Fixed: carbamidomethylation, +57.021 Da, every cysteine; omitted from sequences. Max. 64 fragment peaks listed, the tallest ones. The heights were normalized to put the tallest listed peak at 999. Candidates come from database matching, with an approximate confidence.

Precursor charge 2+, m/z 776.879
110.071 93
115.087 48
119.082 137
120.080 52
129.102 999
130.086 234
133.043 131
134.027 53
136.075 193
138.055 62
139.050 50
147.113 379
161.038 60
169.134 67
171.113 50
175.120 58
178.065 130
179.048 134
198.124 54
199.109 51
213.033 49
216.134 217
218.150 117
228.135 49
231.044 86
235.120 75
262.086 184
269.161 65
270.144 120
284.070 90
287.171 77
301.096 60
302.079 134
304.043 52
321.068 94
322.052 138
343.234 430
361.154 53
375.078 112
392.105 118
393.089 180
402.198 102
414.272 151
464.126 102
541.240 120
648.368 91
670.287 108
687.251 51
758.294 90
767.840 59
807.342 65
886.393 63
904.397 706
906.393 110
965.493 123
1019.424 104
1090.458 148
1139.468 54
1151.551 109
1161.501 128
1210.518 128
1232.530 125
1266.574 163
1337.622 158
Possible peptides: no peptide assigned

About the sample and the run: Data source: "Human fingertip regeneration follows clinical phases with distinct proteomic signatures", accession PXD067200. The sample under study is from Homo sapiens. Conditions of this sample: material: wound fluid; clinical group: fingertip amputation wound; treatment: silicone finger cap. Enzyme: trypsin. Mass spectrometer used: Q Exactive HF.